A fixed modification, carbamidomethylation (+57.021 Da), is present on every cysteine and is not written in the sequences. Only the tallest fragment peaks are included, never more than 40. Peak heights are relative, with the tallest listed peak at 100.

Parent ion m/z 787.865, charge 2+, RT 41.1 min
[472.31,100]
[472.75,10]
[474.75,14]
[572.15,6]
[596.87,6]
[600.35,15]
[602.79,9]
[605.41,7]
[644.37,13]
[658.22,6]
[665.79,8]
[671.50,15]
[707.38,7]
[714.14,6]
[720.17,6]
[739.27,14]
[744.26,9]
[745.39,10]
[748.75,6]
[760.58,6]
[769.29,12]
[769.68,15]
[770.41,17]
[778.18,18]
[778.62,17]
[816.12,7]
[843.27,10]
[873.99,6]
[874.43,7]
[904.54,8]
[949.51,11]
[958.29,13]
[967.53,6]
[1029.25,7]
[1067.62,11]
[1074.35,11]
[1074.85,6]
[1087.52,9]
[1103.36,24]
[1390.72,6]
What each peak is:
m/z 472.31: y4
m/z 600.35: y5 +Q
m/z 671.50: y6 +A
m/z 843.27: y8 +GD
m/z 958.29: y9 +D
m/z 1087.52: y10 +E
m/z 1390.72: y13 +STD
m/z 904.54: b9
m/z 1103.36: b11 +AQ
m/z 769.29: y7-NH3
m/z 714.14: b7-H2O
Proposed sequence: LASTDEDGDAQPLSR
Match confidence: 99%
Other candidates: none
Elemental formula: C63H103N19O28
Share of listed intensity explained: 44%
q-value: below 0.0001
Protein match: G domain-containing protein (AB1Y20_007786, A0AB34IUU7)
Position in protein: 639-653
Organism: Prymnesium parvum
Measured neutral mass: 1573.715 Da

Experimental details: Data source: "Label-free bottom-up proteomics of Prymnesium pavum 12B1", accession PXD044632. Source species: Prymnesium parvum. Sample details: strain: 12B1; material: lyophilized cell pellet; extract: tryptic peptides (urea/SDS lysate). Proteins were digested with trypsin. Run on Orbitrap Fusion, fragmented with CID. Fragment masses are of low resolution, good to about 0.5 m/z.